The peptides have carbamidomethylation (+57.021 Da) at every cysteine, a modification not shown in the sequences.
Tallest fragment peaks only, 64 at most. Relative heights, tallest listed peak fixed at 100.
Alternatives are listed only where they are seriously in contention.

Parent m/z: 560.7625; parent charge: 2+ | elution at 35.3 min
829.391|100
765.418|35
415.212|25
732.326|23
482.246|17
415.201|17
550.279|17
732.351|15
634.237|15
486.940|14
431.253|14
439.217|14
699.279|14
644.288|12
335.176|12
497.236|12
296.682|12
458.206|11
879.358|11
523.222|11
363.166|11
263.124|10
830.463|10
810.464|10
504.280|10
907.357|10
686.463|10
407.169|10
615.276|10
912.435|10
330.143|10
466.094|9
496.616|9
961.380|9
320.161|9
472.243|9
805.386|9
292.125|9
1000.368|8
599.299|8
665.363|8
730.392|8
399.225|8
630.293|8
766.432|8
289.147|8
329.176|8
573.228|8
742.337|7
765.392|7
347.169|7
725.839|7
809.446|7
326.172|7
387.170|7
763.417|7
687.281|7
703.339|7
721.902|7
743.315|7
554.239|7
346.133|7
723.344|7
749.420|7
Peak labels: 292.125 [b(3)], 335.176 [y(3)], 415.201 [y(7)++], 458.206 [b(5)-H2O], 482.246 [y(4)], 732.351 [y(6)], 829.391 [y(7)]
Peptide call: AGYPSYFMGK
Confidence: 90%
Molecular formula: C53H73N11O14S; Monoisotopic mass: 1119.5059 Da; Explained intensity: 24%; Bond coverage: 4 of 9; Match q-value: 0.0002; Protein's organism: Chryseobacterium nematophagum; Order taken from the database: A1-Y3, S5-Y6, M8-K10

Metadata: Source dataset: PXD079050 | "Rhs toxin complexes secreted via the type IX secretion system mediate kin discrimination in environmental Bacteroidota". The sample material stems from Chryseobacterium nematophagum. Recorded for this sample: material: culture supernatant (secreted proteins); genotype: wild type; time: overnight culture; extract: TCA precipitation. Digestion was done with trypsin. Recorded on timsTOF HT.